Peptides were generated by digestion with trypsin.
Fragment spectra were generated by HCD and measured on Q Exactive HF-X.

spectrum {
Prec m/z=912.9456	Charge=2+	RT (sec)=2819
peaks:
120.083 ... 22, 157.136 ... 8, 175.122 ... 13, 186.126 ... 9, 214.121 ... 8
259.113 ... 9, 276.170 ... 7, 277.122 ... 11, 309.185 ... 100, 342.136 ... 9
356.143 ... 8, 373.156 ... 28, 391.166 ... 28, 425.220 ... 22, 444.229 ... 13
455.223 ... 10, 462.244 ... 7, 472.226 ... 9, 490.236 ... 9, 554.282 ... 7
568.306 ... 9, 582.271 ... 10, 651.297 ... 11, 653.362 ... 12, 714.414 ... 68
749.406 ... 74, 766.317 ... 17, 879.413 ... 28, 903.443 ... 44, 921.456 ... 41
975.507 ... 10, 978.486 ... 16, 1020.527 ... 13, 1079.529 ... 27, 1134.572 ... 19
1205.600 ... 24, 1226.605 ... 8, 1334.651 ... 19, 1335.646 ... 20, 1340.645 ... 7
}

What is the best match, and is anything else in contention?
ALGGADNFTVIDNC(+57.02)TTR
Reliability: 99%
Other candidates: none in contention

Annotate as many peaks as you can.
120.083 is immonium F, 157.136 is a2, 175.122 is y1, 276.170 is y2, 462.244 is int(NFTV), 651.297 is y5, 766.317 is y6, 879.413 is y7, 978.486 is y8, 1079.529 is y9, 1226.605 is y10, 1340.645 is y11
Likely interfering peptide: EFNVEANVGDPQVSYR/2 at m/z 912.45, with 277.122 is b2, 391.166 is b3, 425.220 is y3, 490.236 is b4, 749.406 is y6, 921.456 is y8, 1020.527 is y9, 1134.572 is y10, 1205.600 is y11, 1334.651 is y12